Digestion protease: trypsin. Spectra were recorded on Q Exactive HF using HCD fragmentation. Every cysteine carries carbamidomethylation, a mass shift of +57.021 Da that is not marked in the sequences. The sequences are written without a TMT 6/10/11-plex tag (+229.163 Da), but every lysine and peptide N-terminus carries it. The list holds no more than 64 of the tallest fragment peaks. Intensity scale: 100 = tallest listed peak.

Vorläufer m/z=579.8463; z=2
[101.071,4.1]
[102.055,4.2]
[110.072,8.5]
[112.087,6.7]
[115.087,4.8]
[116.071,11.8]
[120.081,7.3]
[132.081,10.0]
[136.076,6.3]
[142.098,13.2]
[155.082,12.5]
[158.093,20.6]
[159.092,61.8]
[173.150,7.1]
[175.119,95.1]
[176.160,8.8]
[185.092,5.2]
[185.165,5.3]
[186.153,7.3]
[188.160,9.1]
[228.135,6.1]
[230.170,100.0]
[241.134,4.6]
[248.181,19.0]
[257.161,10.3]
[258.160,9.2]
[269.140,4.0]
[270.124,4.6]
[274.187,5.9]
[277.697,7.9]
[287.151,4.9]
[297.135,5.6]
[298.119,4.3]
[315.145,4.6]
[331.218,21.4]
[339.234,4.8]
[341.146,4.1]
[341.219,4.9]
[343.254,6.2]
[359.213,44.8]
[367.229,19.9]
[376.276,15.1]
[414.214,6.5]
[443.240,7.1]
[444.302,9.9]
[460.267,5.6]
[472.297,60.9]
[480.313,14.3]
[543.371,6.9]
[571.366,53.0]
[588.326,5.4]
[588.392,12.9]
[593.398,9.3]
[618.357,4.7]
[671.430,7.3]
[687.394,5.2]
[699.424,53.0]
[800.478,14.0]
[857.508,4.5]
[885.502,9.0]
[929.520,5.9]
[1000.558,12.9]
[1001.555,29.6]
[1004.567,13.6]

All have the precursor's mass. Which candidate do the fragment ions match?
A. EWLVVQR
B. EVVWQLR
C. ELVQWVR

C
How many b and y ions does each candidate match? 3 for A, 3 for B and 11 for C.

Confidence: 99%
What each peak is: imm. Q at 101.07; imm. E at 102.06; imm. R-NH3 at 112.09; y_1-NH3+ at 158.09; imm. W at 159.09; y_1+ at 175.12; internal VQ at 228.14; cleaved tag at 230.17; y_2-NH3+ at 257.16; y_2+ at 274.19; internal QW-CO at 287.15; internal QW at 315.15; a_1+ at 331.22; internal LVQ at 341.22; b_1+ at 359.21; internal VQW at 414.21; y_3-NH3+ at 443.24; a_2+ at 444.30; y_3+ at 460.27; b_2+ at 472.30; a_3+ at 543.37; b_3+ at 571.37; y_4+ at 588.33; a_4+ at 671.43; y_5+ at 687.39; b_4+ at 699.42; y_6+ at 800.48; a_5+ at 857.51; b_5+ at 885.50